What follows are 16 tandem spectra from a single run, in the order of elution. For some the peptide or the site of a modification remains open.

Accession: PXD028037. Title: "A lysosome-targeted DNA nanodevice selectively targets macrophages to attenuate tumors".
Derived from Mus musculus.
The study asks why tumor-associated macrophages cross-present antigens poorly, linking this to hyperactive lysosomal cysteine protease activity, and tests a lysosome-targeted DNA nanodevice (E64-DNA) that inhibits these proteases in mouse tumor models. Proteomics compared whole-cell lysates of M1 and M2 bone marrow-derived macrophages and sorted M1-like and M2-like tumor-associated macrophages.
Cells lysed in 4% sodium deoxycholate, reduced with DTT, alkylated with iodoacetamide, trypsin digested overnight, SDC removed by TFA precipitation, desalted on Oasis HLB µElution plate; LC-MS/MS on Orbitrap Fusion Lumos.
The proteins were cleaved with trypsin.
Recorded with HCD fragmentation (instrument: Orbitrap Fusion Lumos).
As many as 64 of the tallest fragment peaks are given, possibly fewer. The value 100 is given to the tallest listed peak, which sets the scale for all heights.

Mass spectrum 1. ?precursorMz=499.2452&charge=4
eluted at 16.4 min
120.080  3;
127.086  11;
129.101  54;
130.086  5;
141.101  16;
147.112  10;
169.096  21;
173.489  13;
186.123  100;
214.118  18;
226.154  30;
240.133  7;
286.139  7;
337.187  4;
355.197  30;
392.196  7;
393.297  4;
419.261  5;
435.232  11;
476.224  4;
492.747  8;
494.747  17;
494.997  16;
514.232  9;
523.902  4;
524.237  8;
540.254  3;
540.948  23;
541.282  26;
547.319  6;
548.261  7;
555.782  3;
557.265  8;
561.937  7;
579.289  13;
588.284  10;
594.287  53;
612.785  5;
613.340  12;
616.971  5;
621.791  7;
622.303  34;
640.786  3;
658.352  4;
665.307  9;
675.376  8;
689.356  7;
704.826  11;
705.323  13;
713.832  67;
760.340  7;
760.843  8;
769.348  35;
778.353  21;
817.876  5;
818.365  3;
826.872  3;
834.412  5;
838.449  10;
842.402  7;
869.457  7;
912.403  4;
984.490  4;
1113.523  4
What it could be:
* NVPKEPSEEN[Deamidated]GHQQGSKK - 0.99
Share of listed intensity explained: 67%
Identified fragments: 129.101 -> y1-H2O | 130.086 -> y1-NH3 | 147.112 -> y1 | 186.123 -> a2 | 214.118 -> b2 | 226.154 -> internal-PK | 337.187 -> internal-PKE-H2O | 355.197 -> internal-PKE | 419.261 -> y4 | 435.232 -> y8²⁺ | 476.224 -> y13³⁺ | 492.747 -> y9²⁺ | 494.747 -> precursor-H2O⁴⁺ | 494.997 -> precursor-H2O⁴⁺ isotope | 547.319 -> y5 | 548.261 -> y10-H2O²⁺ | 557.265 -> y10²⁺ | 561.937 -> y15³⁺ | 594.287 -> y16³⁺ | 612.785 -> y11-H2O²⁺ | 621.791 -> y11²⁺ | 658.352 -> y6-NH3 | 665.307 -> y12²⁺ | 675.376 -> y6 | 704.826 -> y13-H2O²⁺ | 705.323 -> y13-NH3²⁺ | 713.832 -> y13²⁺ | 769.348 -> y14-H2O²⁺ | 778.353 -> y14²⁺ | 842.402 -> y15²⁺ | 869.457 -> y8 | 984.490 -> y9 | 1113.523 -> y10

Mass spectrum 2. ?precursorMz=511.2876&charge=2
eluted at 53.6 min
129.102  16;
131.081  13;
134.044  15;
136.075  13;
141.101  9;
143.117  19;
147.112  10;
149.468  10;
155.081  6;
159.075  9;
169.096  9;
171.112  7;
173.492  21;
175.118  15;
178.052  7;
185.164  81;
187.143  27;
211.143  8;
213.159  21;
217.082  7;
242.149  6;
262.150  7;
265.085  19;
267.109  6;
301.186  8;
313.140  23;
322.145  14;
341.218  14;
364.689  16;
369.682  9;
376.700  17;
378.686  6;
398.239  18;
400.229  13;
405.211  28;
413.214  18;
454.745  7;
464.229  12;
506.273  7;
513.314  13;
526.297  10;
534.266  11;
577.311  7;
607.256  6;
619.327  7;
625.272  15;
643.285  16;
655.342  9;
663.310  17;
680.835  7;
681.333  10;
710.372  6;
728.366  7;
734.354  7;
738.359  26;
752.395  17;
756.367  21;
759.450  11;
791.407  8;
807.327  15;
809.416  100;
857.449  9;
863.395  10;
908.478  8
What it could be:
* LVGPELHEK - 0.99
Share of listed intensity explained: 38%
Identified fragments: 129.102 -> y1-H2O | 147.112 -> y1 | 185.164 -> a2 | 213.159 -> b2 | 376.700 -> y6²⁺ | 405.211 -> y7²⁺ | 413.214 -> y3 | 454.745 -> y8²⁺ | 526.297 -> y4 | 655.342 -> y5 | 752.395 -> y6 | 791.407 -> y7-H2O | 809.416 -> y7 | 857.449 -> b8-H2O | 908.478 -> y8

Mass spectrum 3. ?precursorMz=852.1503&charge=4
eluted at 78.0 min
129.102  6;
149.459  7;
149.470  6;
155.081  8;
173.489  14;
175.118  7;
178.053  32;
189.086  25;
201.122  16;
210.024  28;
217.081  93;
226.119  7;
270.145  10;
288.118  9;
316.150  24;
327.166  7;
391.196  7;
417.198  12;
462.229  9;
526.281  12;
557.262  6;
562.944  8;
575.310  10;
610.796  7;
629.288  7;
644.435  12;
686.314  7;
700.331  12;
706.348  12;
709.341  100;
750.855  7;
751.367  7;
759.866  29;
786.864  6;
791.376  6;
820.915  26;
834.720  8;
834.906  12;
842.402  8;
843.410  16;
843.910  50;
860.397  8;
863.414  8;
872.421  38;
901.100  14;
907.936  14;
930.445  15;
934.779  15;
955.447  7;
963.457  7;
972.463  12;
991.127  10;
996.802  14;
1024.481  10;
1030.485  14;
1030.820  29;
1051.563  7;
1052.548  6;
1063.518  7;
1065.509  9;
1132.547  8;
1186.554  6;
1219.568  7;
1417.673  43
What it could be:
* SEVTGETSLEKN[Deamidated]GQEAGPATPTSTTSHMLASER picked at isotope +1 - 0.80
* SEVTGETSLEKNGQ[Deamidated]EAGPATPTSTTSHMLASER picked at isotope +1 - 0.10
Identified fragments for the first candidate: 155.081 -> internal-GP | 175.118 -> y1 | 189.086 -> a2 | 201.122 -> internal-VT | 217.081 -> b2 | 226.119 -> internal-AGP | 270.145 -> internal-PAT | 288.118 -> internal-TGE | 316.150 -> b3 | 327.166 -> internal-GPAT | 391.196 -> y3 | 417.198 -> b4 | 462.229 -> y4 | 562.944 -> y16³⁺ | 575.310 -> y5 | 700.331 -> y13-H2O²⁺ | 706.348 -> y6 | 709.341 -> y13²⁺ | 750.855 -> y14-H2O²⁺ | 759.866 -> y14²⁺ | 786.864 -> b15-H2O²⁺ | 791.376 -> y23³⁺ | 834.906 -> y16-H2O²⁺ | 843.410 -> y7 | 843.910 -> y16²⁺ | 863.414 -> y17-H2O²⁺ | 872.421 -> y17²⁺ | 901.100 -> y26³⁺ | 907.936 -> y18²⁺ | 930.445 -> y8 | 934.779 -> y27³⁺ | 963.457 -> y19-H2O²⁺ | 972.463 -> y19²⁺ | 996.802 -> y29³⁺ | 1030.485 -> y30³⁺ | 1030.820 -> y30³⁺ isotope | 1063.518 -> y31³⁺ | 1132.547 -> y10 | 1186.554 -> y23²⁺ | 1219.568 -> y11 | 1417.673 -> y13

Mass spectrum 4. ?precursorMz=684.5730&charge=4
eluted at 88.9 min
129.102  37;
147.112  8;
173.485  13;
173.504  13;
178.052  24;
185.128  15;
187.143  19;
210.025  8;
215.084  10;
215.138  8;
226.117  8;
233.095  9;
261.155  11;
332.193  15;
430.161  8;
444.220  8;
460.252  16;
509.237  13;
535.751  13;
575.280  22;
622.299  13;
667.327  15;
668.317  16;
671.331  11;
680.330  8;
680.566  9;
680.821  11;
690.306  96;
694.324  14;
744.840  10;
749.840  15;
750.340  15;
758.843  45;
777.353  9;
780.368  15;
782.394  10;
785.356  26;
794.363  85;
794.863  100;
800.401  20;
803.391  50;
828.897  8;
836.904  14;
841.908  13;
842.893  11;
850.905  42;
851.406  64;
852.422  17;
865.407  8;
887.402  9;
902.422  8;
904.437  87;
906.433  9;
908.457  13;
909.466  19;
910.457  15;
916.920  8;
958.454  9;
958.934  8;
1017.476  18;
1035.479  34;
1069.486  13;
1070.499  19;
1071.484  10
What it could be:
* KVEEANKAEEN[Deamidated]GSEALMTLDDQANK - 0.90
Share of listed intensity explained: 70%
Identified fragments: 129.102 -> y1-H2O | 147.112 -> y1 | 185.128 -> internal-AL | 187.143 -> internal-TL-CO | 215.084 -> internal-MT-H2O | 215.138 -> internal-TL | 233.095 -> internal-MT | 261.155 -> y2 | 332.193 -> y3 | 430.161 -> internal-DDQA | 460.252 -> y4 | 509.237 -> y9-H2O²⁺ | 575.280 -> y5 | 622.299 -> b11²⁺ | 671.331 -> b6 | 690.306 -> y6 | 694.324 -> b13²⁺ | 749.840 -> b14-H2O²⁺ | 750.340 -> b14-H2O²⁺ isotope | 758.843 -> b14²⁺ | 785.356 -> b15-H2O²⁺ | 794.363 -> b15²⁺ | 794.863 -> b15²⁺ isotope | 803.391 -> y7 | 841.908 -> b16-H2O²⁺ | 850.905 -> b16²⁺ | 851.406 -> b16²⁺ isotope | 887.402 -> y8-NH3 | 904.437 -> y8 | 1017.476 -> y9-H2O | 1035.479 -> y9

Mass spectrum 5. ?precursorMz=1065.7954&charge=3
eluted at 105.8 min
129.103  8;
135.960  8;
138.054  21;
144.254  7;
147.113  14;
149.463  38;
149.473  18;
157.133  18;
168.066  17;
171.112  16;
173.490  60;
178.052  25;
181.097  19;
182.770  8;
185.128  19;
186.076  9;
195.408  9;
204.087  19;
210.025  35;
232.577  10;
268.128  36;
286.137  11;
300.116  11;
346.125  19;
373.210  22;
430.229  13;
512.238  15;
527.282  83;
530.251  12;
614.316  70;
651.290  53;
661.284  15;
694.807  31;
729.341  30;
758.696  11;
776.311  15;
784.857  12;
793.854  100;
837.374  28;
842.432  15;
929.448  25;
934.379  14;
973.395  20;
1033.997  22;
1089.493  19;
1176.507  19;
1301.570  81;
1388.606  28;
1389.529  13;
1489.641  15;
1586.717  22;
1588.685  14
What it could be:
* ALSEEMGDTLEEGSASPTSPDC[Carbamidomethyl]SLDSPGPEK picked at isotope +2 - 0.99
Share of listed intensity explained: 67%
Identified fragments: 129.103 -> y1-H2O | 147.113 -> y1 | 157.133 -> a2 | 185.128 -> b2 | 268.128 -> internal-SPT-H2O | 286.137 -> internal-SPT | 346.125 -> internal-SEE | 373.210 -> y3 | 430.229 -> y4 | 512.238 -> b5-H2O | 527.282 -> y5 | 530.251 -> b5 | 614.316 -> y6 | 651.290 -> y12²⁺ | 661.284 -> b6 | 694.807 -> y13²⁺ | 729.341 -> y7 | 784.857 -> y15-H2O²⁺ | 793.854 -> y15²⁺ | 837.374 -> y16²⁺ | 842.432 -> y8 | 929.448 -> y9 | 934.379 -> b9 | 1089.493 -> y10 | 1176.507 -> b11 | 1301.570 -> y12 | 1388.606 -> y13 | 1489.641 -> y14 | 1586.717 -> y15

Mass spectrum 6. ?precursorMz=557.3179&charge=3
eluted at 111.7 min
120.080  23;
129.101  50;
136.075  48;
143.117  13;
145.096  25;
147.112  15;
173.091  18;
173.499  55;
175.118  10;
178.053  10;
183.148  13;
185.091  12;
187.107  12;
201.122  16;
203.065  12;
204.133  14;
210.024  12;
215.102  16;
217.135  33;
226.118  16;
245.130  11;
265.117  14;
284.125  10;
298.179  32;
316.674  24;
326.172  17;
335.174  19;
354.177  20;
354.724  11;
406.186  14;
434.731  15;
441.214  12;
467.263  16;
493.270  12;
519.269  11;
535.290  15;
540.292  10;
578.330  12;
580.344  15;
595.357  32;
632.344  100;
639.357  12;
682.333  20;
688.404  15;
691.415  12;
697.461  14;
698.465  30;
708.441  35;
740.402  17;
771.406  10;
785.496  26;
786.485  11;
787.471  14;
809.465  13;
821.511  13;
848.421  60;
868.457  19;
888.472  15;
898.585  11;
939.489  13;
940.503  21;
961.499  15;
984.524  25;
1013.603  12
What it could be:
* KLPQQLLSEPSLMGK picked at isotope +1 - 0.99
Share of listed intensity explained: 41%
Identified fragments: 129.101 -> y1-H2O | 147.112 -> y1 | 187.107 -> y2-NH3 | 204.133 -> y2 | 298.179 -> b5²⁺ | 316.674 -> y6²⁺ | 335.174 -> y3 | 354.177 -> internal-PQQ | 354.724 -> b6²⁺ | 467.263 -> internal-LPQQ | 535.290 -> y5 | 578.330 -> b5-NH3 | 580.344 -> internal-PQQLL | 595.357 -> b5 | 632.344 -> y6 | 691.415 -> b6-NH3 | 708.441 -> b6 | 821.511 -> b7 | 848.421 -> y8 | 961.499 -> y9

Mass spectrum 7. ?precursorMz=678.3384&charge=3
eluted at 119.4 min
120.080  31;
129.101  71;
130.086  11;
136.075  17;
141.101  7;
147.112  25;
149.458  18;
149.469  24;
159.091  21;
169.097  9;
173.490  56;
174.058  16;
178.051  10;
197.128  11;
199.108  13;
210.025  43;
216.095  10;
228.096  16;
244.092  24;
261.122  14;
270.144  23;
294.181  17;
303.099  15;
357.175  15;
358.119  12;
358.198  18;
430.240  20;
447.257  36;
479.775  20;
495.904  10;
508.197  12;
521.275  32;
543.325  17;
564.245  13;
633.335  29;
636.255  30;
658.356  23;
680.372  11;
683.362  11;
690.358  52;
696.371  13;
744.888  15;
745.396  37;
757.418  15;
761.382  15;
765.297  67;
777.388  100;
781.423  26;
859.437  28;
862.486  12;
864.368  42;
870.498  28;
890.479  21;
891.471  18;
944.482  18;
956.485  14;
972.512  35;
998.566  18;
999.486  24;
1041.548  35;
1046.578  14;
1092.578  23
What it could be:
* C[Carbamidomethyl]VQ[Ammonia-loss]HQEVKPYTMALAFK - 0.55
* C[Carbamidomethyl]VQHQ[Ammonia-loss]EVKPYTMALAFK - 0.15
* something unlisted - 0.30
Too few site-determining ions to place the modification firmly.
Identified fragments for the first candidate: 120.080 -> F immonium | 129.101 -> y1-H2O | 130.086 -> y1-NH3 | 136.075 -> Y immonium | 147.112 -> y1 | 294.181 -> y2 | 357.175 -> internal-QEV | 508.197 -> b4 | 521.275 -> y9²⁺ | 564.245 -> internal-PYTMA | 636.255 -> b5 | 680.372 -> y6 | 765.297 -> b6 | 781.423 -> y7 | 864.368 -> b7 | 944.482 -> y8 | 1041.548 -> y9

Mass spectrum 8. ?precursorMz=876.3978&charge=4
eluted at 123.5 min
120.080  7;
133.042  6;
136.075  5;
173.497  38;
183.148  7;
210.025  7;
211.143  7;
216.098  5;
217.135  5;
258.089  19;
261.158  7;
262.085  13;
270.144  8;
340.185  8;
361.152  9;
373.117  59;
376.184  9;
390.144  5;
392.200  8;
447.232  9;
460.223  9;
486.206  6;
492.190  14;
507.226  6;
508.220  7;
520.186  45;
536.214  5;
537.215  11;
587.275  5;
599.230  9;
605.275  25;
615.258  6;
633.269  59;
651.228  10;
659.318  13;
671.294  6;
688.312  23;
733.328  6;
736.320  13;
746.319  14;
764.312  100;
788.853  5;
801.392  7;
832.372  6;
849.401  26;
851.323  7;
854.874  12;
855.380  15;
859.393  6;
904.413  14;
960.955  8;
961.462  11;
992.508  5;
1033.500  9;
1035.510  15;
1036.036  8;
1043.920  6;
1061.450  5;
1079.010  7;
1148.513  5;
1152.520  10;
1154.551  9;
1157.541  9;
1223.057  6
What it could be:
* TC[Carbamidomethyl]VVC[Carbamidomethyl]AC[Carbamidomethyl]PLEGTSFIVDQANQPHC[Carbamidomethyl]VPDYHK - 0.90
Share of listed intensity explained: 20%
Identified fragments: 120.080 -> F immonium | 133.042 -> C(cam) immonium | 136.075 -> Y immonium | 262.085 -> b2 | 361.152 -> b3 | 447.232 -> y3 | 460.223 -> b4 | 659.318 -> y5 | 733.328 -> y12²⁺ | 788.853 -> y13-NH3²⁺ | 851.323 -> b7 | 854.874 -> y14²⁺ | 855.380 -> y14²⁺ isotope | 904.413 -> y15²⁺ | 960.955 -> y16²⁺ | 961.462 -> y16²⁺ isotope | 1061.450 -> b9 | 1148.513 -> y20-NH3²⁺ | 1152.520 -> y9

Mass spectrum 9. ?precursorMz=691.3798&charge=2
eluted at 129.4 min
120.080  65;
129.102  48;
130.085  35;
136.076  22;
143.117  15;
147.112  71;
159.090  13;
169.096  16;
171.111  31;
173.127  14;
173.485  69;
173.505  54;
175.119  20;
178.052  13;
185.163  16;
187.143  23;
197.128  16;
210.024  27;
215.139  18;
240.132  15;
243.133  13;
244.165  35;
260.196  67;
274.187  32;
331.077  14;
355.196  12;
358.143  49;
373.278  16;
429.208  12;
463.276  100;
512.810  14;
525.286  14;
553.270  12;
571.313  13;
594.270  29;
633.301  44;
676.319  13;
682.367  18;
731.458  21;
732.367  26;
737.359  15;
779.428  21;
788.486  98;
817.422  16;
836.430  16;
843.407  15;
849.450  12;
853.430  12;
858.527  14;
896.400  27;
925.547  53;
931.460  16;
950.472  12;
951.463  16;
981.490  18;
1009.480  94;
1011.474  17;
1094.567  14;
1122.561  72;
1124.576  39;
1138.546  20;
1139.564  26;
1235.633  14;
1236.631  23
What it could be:
* C[Pyro-carbamidomethyl]ITVHGTSGLLIK - 0.70
* something unlisted - 0.30
Identified fragments: 129.102 -> y1-H2O | 130.085 -> y1-NH3 | 143.117 -> internal-GL-CO | 147.112 -> y1 | 171.111 -> internal-GL | 187.143 -> internal-IT-CO | 197.128 -> internal-IT-H2O | 215.139 -> internal-IT | 260.196 -> y2 | 358.143 -> b3 | 373.278 -> y3 | 463.276 -> y9²⁺ | 512.810 -> y10²⁺ | 594.270 -> b5 | 682.367 -> precursor-H2O²⁺ | 731.458 -> y7 | 788.486 -> y8 | 896.400 -> b9 | 925.547 -> y9 | 1009.480 -> b10 | 1094.567 -> a11 | 1122.561 -> b11 | 1235.633 -> b12

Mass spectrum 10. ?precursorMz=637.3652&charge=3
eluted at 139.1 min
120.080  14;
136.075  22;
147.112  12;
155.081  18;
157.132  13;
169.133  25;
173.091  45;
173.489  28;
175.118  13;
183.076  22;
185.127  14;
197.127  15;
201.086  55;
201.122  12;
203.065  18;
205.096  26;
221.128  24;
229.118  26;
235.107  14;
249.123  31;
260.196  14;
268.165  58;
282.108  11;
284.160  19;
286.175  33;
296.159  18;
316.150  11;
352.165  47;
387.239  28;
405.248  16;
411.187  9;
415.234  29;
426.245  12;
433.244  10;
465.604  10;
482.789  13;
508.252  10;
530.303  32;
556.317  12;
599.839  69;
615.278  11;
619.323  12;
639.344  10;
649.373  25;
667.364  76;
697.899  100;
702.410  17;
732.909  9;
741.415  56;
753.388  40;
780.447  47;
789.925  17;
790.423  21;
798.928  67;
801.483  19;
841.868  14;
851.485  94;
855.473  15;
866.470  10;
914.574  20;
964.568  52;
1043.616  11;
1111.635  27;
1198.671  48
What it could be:
* HSISTLNIELVNNTILK picked at isotope +1 - 0.90
Share of listed intensity explained: 11%
Identified fragments: 147.112 -> y1 | 260.196 -> y2 | 286.175 -> y5-NH3²⁺ | 508.252 -> b5-H2O | 639.344 -> b6 | 702.410 -> y6 | 753.388 -> b7 | 801.483 -> y7 | 866.470 -> b8 | 914.574 -> y8 | 1043.616 -> y9

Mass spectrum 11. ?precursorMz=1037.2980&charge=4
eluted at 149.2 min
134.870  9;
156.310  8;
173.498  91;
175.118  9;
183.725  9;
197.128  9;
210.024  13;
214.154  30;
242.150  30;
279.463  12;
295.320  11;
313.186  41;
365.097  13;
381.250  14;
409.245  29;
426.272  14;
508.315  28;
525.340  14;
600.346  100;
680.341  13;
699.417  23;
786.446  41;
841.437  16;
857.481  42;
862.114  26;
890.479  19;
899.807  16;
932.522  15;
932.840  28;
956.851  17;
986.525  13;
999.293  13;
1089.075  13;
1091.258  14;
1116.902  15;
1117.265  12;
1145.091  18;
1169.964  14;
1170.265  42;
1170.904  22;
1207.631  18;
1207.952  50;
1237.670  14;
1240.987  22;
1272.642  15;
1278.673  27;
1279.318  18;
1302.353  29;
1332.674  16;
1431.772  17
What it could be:
* QLALVLC[Carbamidomethyl]TVDSRPPAQLTLSHGDQLVASSTEASVPNTLR picked at isotope +1 - 0.90
Share of listed intensity explained: 39%
Identified fragments: 175.118 -> y1 | 214.154 -> a2 | 242.150 -> b2 | 313.186 -> b3 | 409.245 -> b4-NH3 | 426.272 -> b4 | 508.315 -> b5-NH3 | 525.340 -> b5 | 600.346 -> y5 | 699.417 -> y6 | 786.446 -> y7 | 857.481 -> y8 | 986.525 -> y9 | 1207.631 -> y34³⁺ | 1332.674 -> y13

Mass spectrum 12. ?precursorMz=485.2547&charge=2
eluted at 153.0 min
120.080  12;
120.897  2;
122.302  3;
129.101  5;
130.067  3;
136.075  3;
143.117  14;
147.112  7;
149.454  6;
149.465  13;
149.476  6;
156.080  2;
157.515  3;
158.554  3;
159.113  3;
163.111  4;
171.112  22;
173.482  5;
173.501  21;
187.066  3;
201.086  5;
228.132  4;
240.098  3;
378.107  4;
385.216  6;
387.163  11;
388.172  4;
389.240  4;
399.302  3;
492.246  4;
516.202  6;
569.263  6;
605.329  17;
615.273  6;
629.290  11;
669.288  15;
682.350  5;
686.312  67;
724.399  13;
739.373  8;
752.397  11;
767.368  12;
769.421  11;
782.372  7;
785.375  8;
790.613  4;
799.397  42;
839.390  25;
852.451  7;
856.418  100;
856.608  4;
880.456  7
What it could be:
* LGLGLEFQA with a sodium ion in place of a proton (+21.982 Da) (unlocalised) - 0.90
Identified fragments: 120.080 -> F immonium | 143.117 -> a2 | 171.112 -> b2 | 201.086 -> y2-NH3 | 228.132 -> internal-GLG | 516.202 -> y4 | 605.329 -> b6 | 629.290 -> y5 | 669.288 -> y6-NH3 | 686.312 -> y6 | 724.399 -> a7 | 752.397 -> b7 | 782.372 -> y7-NH3 | 799.397 -> y7 | 839.390 -> y8-NH3 | 856.418 -> y8 | 880.456 -> b8

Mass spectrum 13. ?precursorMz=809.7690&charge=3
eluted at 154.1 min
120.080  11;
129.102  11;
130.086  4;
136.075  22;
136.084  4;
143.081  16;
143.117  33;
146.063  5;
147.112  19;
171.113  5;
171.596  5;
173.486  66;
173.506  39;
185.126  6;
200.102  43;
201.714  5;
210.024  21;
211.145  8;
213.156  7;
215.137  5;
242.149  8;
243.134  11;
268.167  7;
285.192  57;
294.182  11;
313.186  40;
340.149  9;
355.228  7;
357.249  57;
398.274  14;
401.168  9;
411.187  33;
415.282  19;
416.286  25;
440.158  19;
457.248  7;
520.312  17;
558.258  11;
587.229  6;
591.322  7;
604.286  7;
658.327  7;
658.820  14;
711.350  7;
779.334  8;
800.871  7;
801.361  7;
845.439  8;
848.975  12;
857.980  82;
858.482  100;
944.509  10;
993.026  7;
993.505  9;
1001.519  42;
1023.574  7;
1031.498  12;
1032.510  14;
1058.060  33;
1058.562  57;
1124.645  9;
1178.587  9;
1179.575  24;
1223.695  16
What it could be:
* AAGILN[Deamidated]GDPGSHIVTNIYLYPIK - 0.90
Share of listed intensity explained: 55%
Identified fragments: 129.102 -> y1-H2O | 130.086 -> y1-NH3 | 136.075 -> Y immonium | 143.081 -> b2 | 147.112 -> y1 | 200.102 -> b3 | 242.149 -> internal-AGI | 285.192 -> a4 | 313.186 -> b4 | 357.249 -> y3 | 401.168 -> internal-LN[Deamidated]GD | 520.312 -> y4 | 591.322 -> internal-PGSHIV | 848.975 -> y15-H2O²⁺ | 857.980 -> y15²⁺ | 858.482 -> y15²⁺ isotope | 1001.519 -> y18²⁺ | 1023.574 -> y8 | 1058.060 -> y19²⁺ | 1058.562 -> y19²⁺ isotope | 1124.645 -> y9 | 1223.695 -> y10

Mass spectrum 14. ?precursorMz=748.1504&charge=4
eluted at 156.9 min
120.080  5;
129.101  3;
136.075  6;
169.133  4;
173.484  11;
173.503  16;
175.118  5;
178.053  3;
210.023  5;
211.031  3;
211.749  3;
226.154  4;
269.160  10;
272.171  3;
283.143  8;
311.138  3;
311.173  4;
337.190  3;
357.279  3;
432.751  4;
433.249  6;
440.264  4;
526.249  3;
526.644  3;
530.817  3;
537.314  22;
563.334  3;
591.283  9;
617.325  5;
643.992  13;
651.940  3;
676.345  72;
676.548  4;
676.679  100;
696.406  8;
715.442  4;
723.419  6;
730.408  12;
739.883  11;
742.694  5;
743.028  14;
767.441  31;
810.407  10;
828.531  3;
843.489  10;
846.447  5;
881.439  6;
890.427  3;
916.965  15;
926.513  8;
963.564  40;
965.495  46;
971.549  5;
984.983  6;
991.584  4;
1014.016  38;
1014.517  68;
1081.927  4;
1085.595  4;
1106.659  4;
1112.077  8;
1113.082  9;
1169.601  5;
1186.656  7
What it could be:
* KPAAGLSAAPVPPAAAPLLDFSSDSVPPAPR and a sodium ion in place of a proton (+21.982 Da), position not fixed by the fragments - 0.90
Identified fragments: 120.080 -> F immonium | 175.118 -> y1 | 226.154 -> b2 | 269.160 -> y5²⁺ | 272.171 -> y2 | 311.173 -> internal-PAAA | 337.190 -> internal-PPAA | 432.751 -> b10²⁺ | 440.264 -> y4 | 530.817 -> b12²⁺ | 537.314 -> y5 | 591.283 -> y11²⁺ | 696.406 -> b8 | 723.419 -> y7 | 767.441 -> b9 | 810.407 -> y15²⁺ | 881.439 -> y17²⁺ | 916.965 -> y18²⁺ | 963.564 -> b11 | 965.495 -> y19²⁺ | 1014.016 -> y20²⁺ | 1014.517 -> y20²⁺ isotope | 1112.077 -> y22²⁺

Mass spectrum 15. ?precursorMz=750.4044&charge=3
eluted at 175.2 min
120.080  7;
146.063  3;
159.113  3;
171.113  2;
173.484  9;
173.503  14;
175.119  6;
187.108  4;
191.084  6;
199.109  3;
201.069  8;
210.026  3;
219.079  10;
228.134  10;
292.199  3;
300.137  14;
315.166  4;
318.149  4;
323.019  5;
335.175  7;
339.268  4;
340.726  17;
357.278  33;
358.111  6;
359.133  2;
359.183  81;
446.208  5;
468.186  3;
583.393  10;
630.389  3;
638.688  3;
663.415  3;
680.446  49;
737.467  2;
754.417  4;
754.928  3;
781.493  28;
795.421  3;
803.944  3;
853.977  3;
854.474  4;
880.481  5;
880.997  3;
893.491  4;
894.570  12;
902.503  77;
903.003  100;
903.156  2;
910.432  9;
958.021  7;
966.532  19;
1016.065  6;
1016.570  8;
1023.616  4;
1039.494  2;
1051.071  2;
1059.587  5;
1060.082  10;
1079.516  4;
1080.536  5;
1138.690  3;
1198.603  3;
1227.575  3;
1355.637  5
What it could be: no peptide assigned

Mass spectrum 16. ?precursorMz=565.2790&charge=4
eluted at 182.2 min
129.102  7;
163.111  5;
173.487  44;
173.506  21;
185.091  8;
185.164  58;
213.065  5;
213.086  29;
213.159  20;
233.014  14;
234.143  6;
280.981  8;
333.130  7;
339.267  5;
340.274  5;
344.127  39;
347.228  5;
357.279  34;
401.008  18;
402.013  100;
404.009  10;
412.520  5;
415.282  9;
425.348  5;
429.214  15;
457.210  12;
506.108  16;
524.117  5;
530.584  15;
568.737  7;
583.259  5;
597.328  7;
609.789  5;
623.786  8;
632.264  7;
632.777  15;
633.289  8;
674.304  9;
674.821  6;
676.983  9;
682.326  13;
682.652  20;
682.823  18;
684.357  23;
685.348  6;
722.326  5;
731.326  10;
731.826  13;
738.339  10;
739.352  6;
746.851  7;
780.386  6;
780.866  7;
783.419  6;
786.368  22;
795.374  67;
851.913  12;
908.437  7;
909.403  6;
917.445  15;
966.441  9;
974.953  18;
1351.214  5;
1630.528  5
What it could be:
* LVPDMIPEVVSEQVSSYLSK with a calcium ion in place of two protons (+37.947 Da) (unlocalised) - 0.90
Identified fragments: 129.102 -> y1-H2O | 185.164 -> a2 | 213.159 -> b2 | 234.143 -> y2 | 344.127 -> internal-PDM | 347.228 -> y3 | 457.210 -> internal-PDMI | 583.259 -> y10²⁺ | 597.328 -> y5 | 623.786 -> y11-H2O²⁺ | 682.326 -> y12²⁺ | 682.823 -> y12²⁺ isotope | 684.357 -> y6 | 738.339 -> y13-NH3²⁺ | 746.851 -> y13²⁺ | 783.419 -> y7 | 786.368 -> y14-H2O²⁺ | 795.374 -> y14²⁺ | 851.913 -> y15²⁺ | 908.437 -> y16-H2O²⁺ | 917.445 -> y16²⁺ | 966.441 -> y17-NH3²⁺ | 974.953 -> y17²⁺